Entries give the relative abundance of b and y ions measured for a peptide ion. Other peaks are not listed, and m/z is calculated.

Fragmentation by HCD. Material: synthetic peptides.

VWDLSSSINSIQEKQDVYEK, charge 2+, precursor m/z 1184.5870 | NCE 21
[984.500,1.00] <y17^2>
[1166.569,0.67] <y9>
[439.219,0.64] <y3>
[1111.534,0.59] <b19^2>
[538.287,0.50] <y4>
[1480.728,0.44] <y12>
[1202.605,0.26] <b11>
[1830.887,0.25] <b16>
[1042.013,0.25] <y18^2>
[1038.510,0.25] <y8>
[909.468,0.23] <y7>
[653.314,0.22] <y5>
[884.442,0.21] <y15^2>
[781.373,0.20] <y6>
[1047.013,0.20] <b18^2>
[927.958,0.19] <y16^2>
[1330.664,0.17] <b12>
[1929.955,0.17] <b17>
[401.182,0.16] <b3>
[276.155,0.15] <y2>
[514.266,0.13] <b4>

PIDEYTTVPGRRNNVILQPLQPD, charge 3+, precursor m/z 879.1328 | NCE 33
[231.098,1.00] <y2>
[1034.053,0.62] <b18^2>
[1203.150,0.43] <b21^2>
[1139.121,0.29] <b20^2>
[211.144,0.20] <b2>
[1213.127,0.11] <y21^2>
[970.023,0.10] <b17^2>
[134.045,0.07] <y1>
[1009.561,0.06] <y18^2>
[326.171,0.06] <b3>
[1082.579,0.06] <b19^2>
[913.481,0.05] <b16^2>
[455.214,0.05] <b4>
[1091.092,0.05] <y19^2>
[1269.669,0.04] <y22^2>
[1155.614,0.03] <y20^2>
[856.939,0.03] <b15^2>
[858.979,0.03] <y15^2>
[359.156,0.02] <y3>
[569.293,0.02] <y5>

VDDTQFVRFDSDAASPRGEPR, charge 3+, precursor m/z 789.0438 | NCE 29
[272.172,1.00] <y2>
[1047.480,0.83] <b19^2>
[470.752,0.50] <y9^2>
[571.781,0.14] <y11^2>
[1425.628,0.13] <b12>
[175.119,0.07] <y1>
[1223.569,0.06] <b10>
[702.829,0.03] <y13^2>
[954.448,0.02] <b17^2>
[356.198,0.02] <y6^2>
[982.958,0.02] <b18^2>
[215.103,0.02] <b2>
[330.130,0.02] <b3>
[629.295,0.01] <y12^2>
[435.233,0.01] <y8^2>
[431.177,0.01] <b4>
[748.836,0.01] <b13^2>
[458.236,0.01] <y4>
[780.879,0.01] <y14^2>
[706.304,0.01] <b6>
[399.714,0.01] <y7^2>
[559.236,0.01] <b5>